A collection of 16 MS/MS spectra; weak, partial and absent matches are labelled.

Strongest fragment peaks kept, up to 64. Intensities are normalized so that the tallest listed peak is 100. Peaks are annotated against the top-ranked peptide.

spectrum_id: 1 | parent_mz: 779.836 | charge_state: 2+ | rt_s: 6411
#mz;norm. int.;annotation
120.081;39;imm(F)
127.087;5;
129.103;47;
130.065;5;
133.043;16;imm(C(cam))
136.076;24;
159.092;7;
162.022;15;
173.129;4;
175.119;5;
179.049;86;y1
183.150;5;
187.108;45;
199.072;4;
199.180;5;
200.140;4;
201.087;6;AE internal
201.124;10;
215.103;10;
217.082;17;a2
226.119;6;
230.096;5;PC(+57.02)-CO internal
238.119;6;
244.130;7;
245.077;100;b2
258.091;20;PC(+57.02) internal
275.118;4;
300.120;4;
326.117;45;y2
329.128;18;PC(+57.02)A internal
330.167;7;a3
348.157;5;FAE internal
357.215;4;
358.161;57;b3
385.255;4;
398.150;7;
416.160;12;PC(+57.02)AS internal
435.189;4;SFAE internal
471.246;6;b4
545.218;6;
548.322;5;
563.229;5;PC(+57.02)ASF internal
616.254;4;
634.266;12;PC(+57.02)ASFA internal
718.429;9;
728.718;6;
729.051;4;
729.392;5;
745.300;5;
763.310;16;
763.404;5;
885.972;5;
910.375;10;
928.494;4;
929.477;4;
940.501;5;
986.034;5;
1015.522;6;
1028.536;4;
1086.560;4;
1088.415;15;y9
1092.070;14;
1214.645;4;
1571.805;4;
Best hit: DELLPC(+57.02)ASFAEFC(+57.02)
Reliability: high, 90%
Theoretical neutral mass: 1557.6480 Da
Order not shown by the fragments: D1-E2, P5-E11

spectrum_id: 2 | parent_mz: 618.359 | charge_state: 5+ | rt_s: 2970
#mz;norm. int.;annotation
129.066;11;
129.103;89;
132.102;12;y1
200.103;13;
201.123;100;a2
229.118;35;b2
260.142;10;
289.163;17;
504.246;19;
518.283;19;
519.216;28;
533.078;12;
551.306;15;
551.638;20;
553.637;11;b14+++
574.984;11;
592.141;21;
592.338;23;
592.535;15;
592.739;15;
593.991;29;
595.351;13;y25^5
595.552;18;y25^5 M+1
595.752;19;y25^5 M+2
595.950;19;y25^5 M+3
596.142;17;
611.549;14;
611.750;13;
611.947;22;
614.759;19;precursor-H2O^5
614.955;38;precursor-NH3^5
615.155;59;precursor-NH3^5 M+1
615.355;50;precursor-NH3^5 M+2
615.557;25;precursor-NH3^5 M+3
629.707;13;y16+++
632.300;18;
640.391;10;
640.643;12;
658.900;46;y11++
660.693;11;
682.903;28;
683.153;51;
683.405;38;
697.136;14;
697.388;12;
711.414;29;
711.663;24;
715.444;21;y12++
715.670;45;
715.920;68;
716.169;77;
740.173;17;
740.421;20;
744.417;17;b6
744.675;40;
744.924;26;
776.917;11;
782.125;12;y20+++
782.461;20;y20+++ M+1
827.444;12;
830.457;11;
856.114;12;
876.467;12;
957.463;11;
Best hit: DIMKQKSELKQSNKLESKLVREKSKI
Reliability: low, 60%
Lower-ranked matches: something else [low, 40%]

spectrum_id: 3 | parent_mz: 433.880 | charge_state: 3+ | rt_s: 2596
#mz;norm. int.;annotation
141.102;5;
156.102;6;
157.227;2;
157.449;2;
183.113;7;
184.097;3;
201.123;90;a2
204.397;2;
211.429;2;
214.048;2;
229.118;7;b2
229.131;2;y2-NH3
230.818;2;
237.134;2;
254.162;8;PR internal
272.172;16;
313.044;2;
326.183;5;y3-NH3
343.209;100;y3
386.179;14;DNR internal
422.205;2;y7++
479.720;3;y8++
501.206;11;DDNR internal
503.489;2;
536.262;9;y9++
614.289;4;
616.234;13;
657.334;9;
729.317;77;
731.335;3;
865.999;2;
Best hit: DILDDNRDPRA
Reliability: high, 90%
Theoretical neutral mass: 1298.6215 Da
Order not shown by the fragments: D1-I2, D5-D8, P9-A11

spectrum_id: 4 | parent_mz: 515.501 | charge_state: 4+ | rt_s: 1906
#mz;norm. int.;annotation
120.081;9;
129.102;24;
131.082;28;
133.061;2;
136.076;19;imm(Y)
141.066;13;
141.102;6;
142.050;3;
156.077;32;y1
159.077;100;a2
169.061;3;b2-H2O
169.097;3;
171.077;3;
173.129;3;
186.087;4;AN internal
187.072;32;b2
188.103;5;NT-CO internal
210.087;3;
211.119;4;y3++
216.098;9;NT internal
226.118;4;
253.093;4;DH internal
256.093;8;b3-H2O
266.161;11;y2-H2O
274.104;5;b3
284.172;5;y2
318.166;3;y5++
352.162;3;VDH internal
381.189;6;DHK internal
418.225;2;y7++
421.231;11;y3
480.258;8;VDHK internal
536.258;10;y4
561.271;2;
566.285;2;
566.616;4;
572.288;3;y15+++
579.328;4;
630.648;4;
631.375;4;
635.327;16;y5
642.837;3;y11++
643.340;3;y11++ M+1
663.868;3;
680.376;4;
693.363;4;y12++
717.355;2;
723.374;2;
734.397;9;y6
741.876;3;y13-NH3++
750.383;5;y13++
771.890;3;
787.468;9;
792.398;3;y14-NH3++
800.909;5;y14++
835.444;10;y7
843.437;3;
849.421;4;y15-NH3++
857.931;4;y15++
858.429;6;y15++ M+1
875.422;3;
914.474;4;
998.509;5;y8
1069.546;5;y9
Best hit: DASANTNTSKAYTVVDHKH
Reliability: very high, 99%
Theoretical neutral mass: 2057.9766 Da
Order not shown by the fragments: D1-A2, S9-K10

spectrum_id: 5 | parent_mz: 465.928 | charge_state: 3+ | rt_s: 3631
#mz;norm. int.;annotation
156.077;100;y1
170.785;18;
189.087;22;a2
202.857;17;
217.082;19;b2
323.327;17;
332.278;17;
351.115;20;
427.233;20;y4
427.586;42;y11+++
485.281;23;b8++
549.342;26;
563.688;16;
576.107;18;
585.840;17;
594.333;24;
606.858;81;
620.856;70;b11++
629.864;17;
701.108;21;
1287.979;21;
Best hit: DTLVRLRDLSAH
Reliability: high, 90%
Theoretical neutral mass: 1394.7630 Da
Order not shown by the fragments: L3-D8, L9-A11

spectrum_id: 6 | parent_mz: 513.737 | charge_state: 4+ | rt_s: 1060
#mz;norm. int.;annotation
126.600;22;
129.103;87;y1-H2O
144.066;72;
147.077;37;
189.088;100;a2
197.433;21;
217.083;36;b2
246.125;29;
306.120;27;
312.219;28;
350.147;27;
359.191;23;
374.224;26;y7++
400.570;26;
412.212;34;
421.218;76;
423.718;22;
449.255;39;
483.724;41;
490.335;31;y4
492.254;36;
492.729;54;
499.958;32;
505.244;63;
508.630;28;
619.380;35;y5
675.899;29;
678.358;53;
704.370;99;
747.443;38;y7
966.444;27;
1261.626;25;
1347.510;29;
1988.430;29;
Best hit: DTSWDKDGGNNDGAESKKK
Reliability: low, 60%
Lower-ranked matches: something else [low, 40%]

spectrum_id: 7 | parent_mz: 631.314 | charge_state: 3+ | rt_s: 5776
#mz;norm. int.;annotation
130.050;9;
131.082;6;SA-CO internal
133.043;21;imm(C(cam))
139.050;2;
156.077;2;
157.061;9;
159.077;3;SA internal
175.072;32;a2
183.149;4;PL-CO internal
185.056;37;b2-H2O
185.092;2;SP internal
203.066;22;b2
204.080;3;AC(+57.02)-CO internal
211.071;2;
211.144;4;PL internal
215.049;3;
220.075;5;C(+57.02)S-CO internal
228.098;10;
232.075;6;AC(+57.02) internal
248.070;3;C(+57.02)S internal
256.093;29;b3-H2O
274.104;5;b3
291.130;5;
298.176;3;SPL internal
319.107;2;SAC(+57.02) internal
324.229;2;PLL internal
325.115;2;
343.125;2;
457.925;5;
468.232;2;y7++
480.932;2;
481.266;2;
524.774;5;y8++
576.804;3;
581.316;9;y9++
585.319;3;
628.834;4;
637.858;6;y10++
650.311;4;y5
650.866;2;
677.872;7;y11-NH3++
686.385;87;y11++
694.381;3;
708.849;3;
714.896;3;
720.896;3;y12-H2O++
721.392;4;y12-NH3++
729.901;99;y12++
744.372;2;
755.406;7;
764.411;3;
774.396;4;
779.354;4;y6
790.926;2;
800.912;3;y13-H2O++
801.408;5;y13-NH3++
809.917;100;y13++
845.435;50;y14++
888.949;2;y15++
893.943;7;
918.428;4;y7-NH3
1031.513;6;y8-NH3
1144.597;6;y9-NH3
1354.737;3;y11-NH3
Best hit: DSAC(+57.02)SPLLLREMC(+57.02)RLA
Reliability: very high, 99%
Theoretical neutral mass: 1890.9114 Da
Order not shown by the fragments: M12-A16

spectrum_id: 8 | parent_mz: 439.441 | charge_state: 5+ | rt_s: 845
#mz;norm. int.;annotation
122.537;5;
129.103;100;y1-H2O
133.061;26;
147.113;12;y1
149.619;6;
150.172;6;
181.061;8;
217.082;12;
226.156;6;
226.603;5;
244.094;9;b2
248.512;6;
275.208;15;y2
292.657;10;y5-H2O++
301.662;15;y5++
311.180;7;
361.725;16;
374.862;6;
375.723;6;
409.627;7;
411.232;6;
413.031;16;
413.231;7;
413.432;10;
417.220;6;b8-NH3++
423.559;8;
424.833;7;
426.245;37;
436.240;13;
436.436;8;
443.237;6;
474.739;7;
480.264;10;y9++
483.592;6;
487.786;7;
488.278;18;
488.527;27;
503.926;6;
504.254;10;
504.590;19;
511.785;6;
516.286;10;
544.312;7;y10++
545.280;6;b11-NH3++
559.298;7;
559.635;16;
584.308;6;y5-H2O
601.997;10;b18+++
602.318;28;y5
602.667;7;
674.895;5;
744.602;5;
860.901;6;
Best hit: DQARPKGPNAAKASAKPDDKK
Reliability: high, 90%
Theoretical neutral mass: 2192.1662 Da
Order not shown by the fragments: D1-Q2, A3-A11, A13-K16, P17-D18

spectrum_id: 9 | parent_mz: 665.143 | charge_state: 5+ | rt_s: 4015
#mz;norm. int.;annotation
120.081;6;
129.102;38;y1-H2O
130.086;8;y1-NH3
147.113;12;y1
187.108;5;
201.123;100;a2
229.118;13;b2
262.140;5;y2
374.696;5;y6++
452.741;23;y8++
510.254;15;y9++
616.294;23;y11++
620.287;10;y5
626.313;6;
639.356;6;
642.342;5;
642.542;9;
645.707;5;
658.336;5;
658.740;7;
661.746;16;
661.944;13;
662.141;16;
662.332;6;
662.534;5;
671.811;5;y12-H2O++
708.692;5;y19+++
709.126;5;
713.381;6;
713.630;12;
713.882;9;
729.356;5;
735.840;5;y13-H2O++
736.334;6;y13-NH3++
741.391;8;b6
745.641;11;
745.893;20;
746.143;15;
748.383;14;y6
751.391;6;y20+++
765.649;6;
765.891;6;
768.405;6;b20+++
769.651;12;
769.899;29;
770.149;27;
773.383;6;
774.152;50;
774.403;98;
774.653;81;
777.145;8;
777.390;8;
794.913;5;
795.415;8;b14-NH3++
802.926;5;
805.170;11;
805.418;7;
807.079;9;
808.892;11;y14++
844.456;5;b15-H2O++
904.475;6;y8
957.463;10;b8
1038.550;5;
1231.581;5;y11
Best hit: DLNEIRSELKGLHTVKQEPDDGVKQETDK
Reliability: high, 90%
Theoretical neutral mass: 3320.6848 Da
Order not shown by the fragments: D1-L2, N3-R6, S7-E8, G11-V15, K16-E18, P19-D20, G22-V23, Q25-T27

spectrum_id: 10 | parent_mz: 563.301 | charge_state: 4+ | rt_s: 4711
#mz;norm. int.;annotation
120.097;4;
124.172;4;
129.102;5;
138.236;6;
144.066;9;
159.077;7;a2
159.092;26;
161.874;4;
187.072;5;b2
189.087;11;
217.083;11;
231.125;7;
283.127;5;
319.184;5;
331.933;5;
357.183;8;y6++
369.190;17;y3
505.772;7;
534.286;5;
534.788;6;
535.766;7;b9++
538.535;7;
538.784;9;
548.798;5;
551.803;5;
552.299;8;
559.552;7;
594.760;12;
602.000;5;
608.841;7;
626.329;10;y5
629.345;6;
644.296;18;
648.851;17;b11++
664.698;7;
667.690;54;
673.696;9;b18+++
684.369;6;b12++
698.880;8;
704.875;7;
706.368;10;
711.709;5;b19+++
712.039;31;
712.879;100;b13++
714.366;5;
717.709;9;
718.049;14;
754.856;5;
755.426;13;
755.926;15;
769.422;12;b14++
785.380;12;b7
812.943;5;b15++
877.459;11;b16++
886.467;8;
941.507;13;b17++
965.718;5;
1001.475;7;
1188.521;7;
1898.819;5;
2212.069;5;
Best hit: DAERIAEERLIAGLSEKHNV
Reliability: very high, 99%
Theoretical neutral mass: 2249.1764 Da
Order not shown by the fragments: D1-A2, E3-E7, E8-R9

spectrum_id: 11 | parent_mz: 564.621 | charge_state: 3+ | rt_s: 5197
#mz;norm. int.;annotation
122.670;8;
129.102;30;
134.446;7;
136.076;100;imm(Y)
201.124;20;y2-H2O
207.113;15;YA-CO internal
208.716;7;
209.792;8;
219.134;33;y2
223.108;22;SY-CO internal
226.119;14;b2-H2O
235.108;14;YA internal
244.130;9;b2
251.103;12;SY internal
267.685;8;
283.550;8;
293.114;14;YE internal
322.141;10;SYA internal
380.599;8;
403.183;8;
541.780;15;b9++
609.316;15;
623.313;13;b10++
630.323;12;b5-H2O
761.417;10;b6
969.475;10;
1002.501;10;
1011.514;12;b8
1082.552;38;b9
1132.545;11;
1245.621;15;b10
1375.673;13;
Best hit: DKFKEISYAYEVLS
Reliability: high, 90%
Theoretical neutral mass: 1690.8454 Da
Order not shown by the fragments: D1-K2, F3-I6, S7-Y8, E11-V12, L13-S14

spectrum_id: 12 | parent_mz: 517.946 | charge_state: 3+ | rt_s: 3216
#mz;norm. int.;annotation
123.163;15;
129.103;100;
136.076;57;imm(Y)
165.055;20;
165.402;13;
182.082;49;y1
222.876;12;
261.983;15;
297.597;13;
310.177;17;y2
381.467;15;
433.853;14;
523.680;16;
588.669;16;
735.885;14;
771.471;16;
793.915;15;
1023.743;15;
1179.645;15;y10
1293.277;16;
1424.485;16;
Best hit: DEKLTKGEILDKY
Reliability: high, 90%
Theoretical neutral mass: 1550.8192 Da
Order not shown by the fragments: D1-K3, L4-D11

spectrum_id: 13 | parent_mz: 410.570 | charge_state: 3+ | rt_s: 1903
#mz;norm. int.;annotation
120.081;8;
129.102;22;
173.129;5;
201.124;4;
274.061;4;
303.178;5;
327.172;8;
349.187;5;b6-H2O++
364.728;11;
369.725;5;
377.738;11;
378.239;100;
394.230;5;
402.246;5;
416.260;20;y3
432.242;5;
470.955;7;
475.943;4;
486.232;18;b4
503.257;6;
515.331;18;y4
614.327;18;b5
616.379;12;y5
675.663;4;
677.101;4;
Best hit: DRVDKTVQRI
Reliability: high, 90%
Theoretical neutral mass: 1228.6888 Da
Order not shown by the fragments: D1-D4, Q8-I10

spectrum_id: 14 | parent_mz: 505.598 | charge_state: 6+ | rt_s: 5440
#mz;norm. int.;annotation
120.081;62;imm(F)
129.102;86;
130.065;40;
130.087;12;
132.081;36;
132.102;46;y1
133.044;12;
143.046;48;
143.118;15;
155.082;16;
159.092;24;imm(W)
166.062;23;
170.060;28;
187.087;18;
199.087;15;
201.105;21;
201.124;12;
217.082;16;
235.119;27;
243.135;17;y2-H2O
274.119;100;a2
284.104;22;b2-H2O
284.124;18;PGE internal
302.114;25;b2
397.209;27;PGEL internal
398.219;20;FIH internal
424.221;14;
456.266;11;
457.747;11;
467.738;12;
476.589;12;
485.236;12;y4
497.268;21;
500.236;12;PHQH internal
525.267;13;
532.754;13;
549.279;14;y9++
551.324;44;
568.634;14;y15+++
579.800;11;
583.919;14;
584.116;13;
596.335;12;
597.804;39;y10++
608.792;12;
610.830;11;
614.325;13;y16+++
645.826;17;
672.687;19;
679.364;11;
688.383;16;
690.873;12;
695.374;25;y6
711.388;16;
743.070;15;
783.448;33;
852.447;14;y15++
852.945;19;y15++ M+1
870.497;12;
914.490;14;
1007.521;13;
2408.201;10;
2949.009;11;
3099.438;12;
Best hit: DWQAKEGLFIHPGELLPHQHPIHSEL
Reliability: high, 90%
Theoretical neutral mass: 3027.5355 Da
Order not shown by the fragments: D1-W2, Q3-I10, P12-L16, H18-H20, P21-I22, H23-E25

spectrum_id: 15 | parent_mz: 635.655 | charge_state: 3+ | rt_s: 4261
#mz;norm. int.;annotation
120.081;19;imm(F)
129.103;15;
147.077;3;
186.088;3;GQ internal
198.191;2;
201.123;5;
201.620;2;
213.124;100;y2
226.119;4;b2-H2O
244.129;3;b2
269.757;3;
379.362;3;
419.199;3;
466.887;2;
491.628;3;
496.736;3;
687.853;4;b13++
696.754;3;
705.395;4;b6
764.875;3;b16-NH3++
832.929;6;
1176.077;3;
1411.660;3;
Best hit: DKYGLKGLQEGGQGGGFPP
Reliability: low, 60%
Lower-ranked matches: something else [low, 40%]

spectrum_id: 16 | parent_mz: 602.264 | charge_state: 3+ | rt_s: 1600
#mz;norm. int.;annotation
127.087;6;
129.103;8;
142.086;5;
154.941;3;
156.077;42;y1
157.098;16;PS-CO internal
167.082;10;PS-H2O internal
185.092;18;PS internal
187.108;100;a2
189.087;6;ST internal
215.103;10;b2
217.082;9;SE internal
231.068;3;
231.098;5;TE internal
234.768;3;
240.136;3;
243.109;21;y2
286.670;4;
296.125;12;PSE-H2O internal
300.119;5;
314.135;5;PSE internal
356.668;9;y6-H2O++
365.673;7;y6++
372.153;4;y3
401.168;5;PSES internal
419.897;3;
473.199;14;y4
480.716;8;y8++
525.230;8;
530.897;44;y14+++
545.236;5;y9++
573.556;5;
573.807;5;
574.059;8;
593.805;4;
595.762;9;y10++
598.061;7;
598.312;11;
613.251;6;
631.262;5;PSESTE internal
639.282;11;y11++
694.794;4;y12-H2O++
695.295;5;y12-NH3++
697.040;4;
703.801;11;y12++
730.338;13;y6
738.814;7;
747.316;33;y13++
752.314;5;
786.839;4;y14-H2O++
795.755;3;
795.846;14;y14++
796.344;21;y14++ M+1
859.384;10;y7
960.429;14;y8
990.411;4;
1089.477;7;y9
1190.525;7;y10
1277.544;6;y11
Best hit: DVPSESTETEEKTESH
Reliability: very high, 99%
Theoretical neutral mass: 1803.7646 Da
Order not shown by the fragments: D1-V2, E11-K12

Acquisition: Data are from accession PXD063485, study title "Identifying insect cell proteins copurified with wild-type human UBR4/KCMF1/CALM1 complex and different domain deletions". Source organism: Trichoplusia ni. Conditions of this sample: strain: High Five cells; material: purified recombinant human UBR4/KCMF1/CALM1 complex with copurified insect proteins; extract: HisTrap affinity and size-exclusion purification. Protein cleavage by Asp-N. The mass spectrometer used was Orbitrap Exploris 480, with HCD as the fragmentation method.